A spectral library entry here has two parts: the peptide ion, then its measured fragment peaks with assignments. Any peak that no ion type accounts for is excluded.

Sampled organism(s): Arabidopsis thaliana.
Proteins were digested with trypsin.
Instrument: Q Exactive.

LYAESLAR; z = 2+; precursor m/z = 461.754
84.045	10	Imm-E-H2O
86.097	100	Imm-L/I
102.055	7	Imm-E
112.087	5	Imm-R-NH3
136.076	96	Imm-Y
158.093	4	y1-NH3
175.119	33	y1
201.086	2	int AE
229.129	3	y2-NH3
249.160	35	a2
277.154	5	b2
288.117	2	int AES
446.272	14	y4
575.313	11	y5
646.352	47	y6
809.413	9	y7
Estimated probability: 99%

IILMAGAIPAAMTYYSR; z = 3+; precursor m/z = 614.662
136.076	21	Imm-Y
141.102	28	int PA-CO
169.097	37	int PA
175.119	25	y1
199.181	48	a2
200.103	9	int AGA
203.085	3	int MA
227.175	46	b2
240.134	34	int PAA
242.150	8	int GAI
260.106	10	int MAG
262.149	5	y2
313.188	20	int AGAI
331.143	20	int MAGA
340.259	13	b3
408.186	10	y3-NH3
425.214	24	y3
588.278	35	y4
670.393	20	b7
689.326	65	y5
820.368	41	y6
891.402	66	y7
962.438	44	y8
1041.484	5	y9-H2O
1059.492	100	y9
Estimated probability: 99%